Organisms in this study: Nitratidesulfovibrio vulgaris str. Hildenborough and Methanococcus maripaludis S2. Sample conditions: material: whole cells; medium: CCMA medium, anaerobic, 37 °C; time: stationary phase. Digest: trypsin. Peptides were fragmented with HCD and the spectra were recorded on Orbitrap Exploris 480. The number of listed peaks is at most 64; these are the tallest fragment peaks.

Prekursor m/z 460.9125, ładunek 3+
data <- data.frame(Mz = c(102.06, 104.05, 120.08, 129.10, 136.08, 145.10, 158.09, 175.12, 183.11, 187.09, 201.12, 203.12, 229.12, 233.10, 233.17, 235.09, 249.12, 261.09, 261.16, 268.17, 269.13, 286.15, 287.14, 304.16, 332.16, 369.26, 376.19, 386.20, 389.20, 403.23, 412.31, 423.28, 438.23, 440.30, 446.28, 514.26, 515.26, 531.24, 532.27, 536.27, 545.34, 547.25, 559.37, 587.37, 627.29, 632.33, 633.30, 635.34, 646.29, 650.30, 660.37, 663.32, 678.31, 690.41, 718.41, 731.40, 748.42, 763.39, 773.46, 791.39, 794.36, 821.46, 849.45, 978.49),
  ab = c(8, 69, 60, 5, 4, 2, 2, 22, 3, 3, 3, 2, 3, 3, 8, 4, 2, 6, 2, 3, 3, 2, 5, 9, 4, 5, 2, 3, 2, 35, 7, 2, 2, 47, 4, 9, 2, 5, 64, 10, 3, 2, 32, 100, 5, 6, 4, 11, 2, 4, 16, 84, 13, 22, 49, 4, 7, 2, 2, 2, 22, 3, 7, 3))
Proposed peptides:
1. RVLAFMMEVER | 99%
PTMs: none
Calculated mass: 1379.7054 Da
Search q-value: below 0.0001
Protein match: Glutamine synthetase, type III (glnN, Q72CM5)
Organism: Nitratidesulfovibrio vulgaris
Measured neutral mass: 1379.716 Da
Stretches of unproven order: R1-L3
Peaks accounted for:
175.12	y1
304.16	y2
403.23	y3
532.27	y4
663.32	y5
332.16	y5(2+)
794.36	y6
369.26	b3
440.30	b4
587.37	b5
718.41	b6
849.45	b7
978.49	b8
158.09	y1-NH3
286.15	y2-H2O
287.14	y2-NH3
386.20	y3-NH3
514.26	y4-H2O
646.29	y5-NH3
423.28	b4-NH3
412.31	a4
559.37	a5
690.41	a6
821.46	a7
201.12	EV-CO internal
229.12	EV internal
233.10	ME-CO internal
261.09	ME internal
102.06	Imm-E
104.05	Imm-M
120.08	Imm-F
Another precursor seems to contribute: FLDVLGTR/2 at m/z 460.77, with b2 261.16, b3 376.19, y4 446.28, y5 545.34, y6 660.37, y7 773.46